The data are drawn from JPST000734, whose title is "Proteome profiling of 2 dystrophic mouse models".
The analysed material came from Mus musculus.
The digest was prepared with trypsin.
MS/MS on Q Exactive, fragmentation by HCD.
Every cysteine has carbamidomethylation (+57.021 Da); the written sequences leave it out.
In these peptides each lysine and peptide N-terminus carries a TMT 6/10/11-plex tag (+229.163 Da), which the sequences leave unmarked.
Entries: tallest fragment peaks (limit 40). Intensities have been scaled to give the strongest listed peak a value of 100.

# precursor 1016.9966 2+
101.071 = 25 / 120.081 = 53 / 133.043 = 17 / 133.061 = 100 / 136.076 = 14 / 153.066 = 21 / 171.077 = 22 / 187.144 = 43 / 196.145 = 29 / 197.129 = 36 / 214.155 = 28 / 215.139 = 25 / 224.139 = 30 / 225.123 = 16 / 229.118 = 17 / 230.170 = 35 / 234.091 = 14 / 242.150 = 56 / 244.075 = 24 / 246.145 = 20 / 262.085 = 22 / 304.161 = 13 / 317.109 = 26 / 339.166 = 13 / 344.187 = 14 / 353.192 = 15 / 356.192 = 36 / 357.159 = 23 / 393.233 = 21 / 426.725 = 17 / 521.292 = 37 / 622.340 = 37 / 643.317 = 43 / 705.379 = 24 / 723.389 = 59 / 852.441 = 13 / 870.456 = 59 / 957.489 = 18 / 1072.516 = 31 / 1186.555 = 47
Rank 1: YQTTFSDNVCTLQLN
Chance of being right: 0.99
Mods: only the fixed ones | Chemical formula: C85[13C]4H138N21[15N]O30S | Theoretical neutral mass: 2031.9774 Da | Mass error: +0.6 ppm | Bond coverage: 10 of 14 | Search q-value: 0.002 | Protein match: Titin (Ttn, A2ASS6) | Location: 6734-6748 | Organism: Mus musculus | Observed mass: 2031.979 Da | Residues the ladder does not order: V9-Q13
Assigned peaks:
101.071 = 25 = imm(Q) / 120.081 = 53 = imm(F) / 133.043 = 17 = imm(C(cam)) / 133.061 = 100 = y1 / 136.076 = 14 = imm(Y) / 153.066 = 21 = ? / 171.077 = 22 = ? / 187.144 = 43 = int. TL-CO / 196.145 = 29 = ? / 197.129 = 36 = int. TL-H2O / 214.155 = 28 = int. LQ-CO / 215.139 = 25 = int. TL / 224.139 = 30 = ? / 225.123 = 16 = ? / 229.118 = 17 = y2-NH3 / 230.170 = 35 = tag ion / 234.091 = 14 = int. CT-CO / 242.150 = 56 = int. LQ / 244.075 = 24 = int. CT-H2O / 246.145 = 20 = y2 / 262.085 = 22 = int. CT / 304.161 = 13 = ? / 317.109 = 26 = int. SDN / 339.166 = 13 = ? / 344.187 = 14 = ? / 353.192 = 15 = ? / 356.192 = 36 = y3-H2O / 357.159 = 23 = ? / 393.233 = 21 = b1 / 426.725 = 17 = ? / 521.292 = 37 = b2 / 622.340 = 37 = b3 / 643.317 = 43 = ? / 705.379 = 24 = b4-H2O / 723.389 = 59 = b4 / 852.441 = 13 = b5-H2O / 870.456 = 59 = b5 / 957.489 = 18 = b6 / 1072.516 = 31 = b7 / 1186.555 = 47 = b8